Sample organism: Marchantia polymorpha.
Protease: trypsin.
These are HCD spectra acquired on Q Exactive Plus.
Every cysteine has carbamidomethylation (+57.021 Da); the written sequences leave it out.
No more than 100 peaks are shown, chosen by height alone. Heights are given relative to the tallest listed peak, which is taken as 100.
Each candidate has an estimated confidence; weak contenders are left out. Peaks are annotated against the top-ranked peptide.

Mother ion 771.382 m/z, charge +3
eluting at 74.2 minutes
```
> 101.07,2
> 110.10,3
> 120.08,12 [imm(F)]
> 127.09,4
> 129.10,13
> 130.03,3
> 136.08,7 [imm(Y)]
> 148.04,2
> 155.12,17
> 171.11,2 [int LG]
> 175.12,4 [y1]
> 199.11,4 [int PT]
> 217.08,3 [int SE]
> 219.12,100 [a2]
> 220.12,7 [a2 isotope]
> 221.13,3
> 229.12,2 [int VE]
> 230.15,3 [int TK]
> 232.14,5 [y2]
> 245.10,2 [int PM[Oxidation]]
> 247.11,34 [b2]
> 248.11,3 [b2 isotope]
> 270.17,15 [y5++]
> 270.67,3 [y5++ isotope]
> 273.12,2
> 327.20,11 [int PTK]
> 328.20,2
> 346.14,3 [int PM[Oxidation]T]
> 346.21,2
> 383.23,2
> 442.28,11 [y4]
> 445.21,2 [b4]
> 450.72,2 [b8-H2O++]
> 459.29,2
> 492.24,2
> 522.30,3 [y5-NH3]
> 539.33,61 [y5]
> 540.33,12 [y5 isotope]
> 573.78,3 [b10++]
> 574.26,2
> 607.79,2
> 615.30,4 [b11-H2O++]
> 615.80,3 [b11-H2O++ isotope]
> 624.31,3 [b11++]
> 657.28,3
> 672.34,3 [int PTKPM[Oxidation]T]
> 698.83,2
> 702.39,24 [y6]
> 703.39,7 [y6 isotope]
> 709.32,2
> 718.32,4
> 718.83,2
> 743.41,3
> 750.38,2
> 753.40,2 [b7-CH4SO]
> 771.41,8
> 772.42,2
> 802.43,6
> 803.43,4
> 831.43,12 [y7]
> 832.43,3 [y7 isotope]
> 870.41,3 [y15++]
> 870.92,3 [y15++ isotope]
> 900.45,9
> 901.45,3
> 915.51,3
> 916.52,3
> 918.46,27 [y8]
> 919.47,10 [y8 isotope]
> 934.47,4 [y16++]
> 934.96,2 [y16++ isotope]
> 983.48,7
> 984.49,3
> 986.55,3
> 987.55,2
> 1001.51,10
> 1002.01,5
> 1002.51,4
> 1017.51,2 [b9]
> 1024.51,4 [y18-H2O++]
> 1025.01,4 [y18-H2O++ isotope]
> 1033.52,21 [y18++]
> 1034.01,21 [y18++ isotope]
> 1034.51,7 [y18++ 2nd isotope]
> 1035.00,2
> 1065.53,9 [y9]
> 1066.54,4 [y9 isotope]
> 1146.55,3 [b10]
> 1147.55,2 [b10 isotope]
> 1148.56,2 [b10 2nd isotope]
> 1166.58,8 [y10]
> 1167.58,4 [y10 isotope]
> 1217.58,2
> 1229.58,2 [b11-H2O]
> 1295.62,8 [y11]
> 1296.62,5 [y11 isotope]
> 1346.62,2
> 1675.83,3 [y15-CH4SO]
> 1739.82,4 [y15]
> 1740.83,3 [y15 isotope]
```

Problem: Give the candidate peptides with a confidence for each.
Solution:
#1 M[Oxidation]VPTKPM[Oxidation]TVETFSEYPPLGR (secure)

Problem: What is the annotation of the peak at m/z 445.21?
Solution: m/z 445.21: b4, the first 4 residues (MVPT), charge 1+.

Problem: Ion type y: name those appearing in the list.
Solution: y1, y2, y4, y5, y6, y7, y8, y9, y10, y11, y15, y16 and y18.

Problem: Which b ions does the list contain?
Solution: b2, b4, b9, b10 and b11.